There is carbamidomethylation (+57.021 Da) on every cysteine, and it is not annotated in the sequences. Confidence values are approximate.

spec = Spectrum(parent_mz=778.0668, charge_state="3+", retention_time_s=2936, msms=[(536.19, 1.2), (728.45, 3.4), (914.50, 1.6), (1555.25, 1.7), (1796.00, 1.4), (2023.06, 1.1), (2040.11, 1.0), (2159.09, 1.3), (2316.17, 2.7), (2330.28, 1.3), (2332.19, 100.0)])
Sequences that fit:
1. YENEVALRQSVEADINGLRR, uncertain, 60%
Identified fragments: b4 = 536.19, y6 = 728.45, y8 = 914.50, y18-NH3 = 2023.06, y18 = 2040.11, precursor = 2332.19

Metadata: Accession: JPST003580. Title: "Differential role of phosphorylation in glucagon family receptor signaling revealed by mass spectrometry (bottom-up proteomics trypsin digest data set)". The sample analysed here came from Homo sapiens. Experimental condition: strain: FreeStyle 293-F; material: cells; treatment: vehicle (DMSO); time: 10 min. For digestion, trypsin was used.